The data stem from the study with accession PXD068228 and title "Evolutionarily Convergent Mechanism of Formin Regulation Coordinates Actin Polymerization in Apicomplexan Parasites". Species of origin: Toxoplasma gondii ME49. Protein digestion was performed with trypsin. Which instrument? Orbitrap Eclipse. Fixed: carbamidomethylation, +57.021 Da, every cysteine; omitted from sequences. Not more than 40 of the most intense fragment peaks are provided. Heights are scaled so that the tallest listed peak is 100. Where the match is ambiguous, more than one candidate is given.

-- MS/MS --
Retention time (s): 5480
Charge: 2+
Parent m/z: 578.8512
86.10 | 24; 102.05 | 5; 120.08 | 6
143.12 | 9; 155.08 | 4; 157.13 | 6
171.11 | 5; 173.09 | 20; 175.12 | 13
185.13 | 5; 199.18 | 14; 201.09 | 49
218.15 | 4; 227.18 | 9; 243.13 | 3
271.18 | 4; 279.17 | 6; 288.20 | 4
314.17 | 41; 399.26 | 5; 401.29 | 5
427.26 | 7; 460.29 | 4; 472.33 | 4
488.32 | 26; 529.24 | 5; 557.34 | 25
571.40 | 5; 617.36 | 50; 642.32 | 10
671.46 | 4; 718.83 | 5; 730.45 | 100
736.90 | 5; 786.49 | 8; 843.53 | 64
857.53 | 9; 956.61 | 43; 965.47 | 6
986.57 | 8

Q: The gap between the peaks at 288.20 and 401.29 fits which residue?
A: With a residue mass of 113.08, leucine or isoleucine (L/I) matches the gap of 113.09.

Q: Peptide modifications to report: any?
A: No modification to report.

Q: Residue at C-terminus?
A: It is arginine (R).

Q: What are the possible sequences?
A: AELLLESIIR [99%]

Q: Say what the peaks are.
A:
* 175.12 = y1 +R
* 288.20 = y2 +I
* 401.29 = y3 +I
* 488.32 = y4 +S
* 617.36 = y5 +E
* 730.45 = y6 +L
* 843.53 = y7 +L
* 956.61 = y8 +L
* 201.09 = b2 +AE
* 314.17 = b3 +L
* 427.26 = b4 +L
* 271.18 = y2-NH3
* 173.09 = a2
* 399.26 = a4
* 199.18 = LL-CO internal
* 227.18 = LL internal
* 243.13 = EL internal
* 86.10 = imm(L/I)
* 102.05 = imm(E)

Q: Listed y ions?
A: y1, y2, y3, y4, y5, y6, y7 and y8.

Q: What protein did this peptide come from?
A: HEAT repeat-containing protein 1 (TGME49_311030, A0A125YY44), residues 2534 to 2543.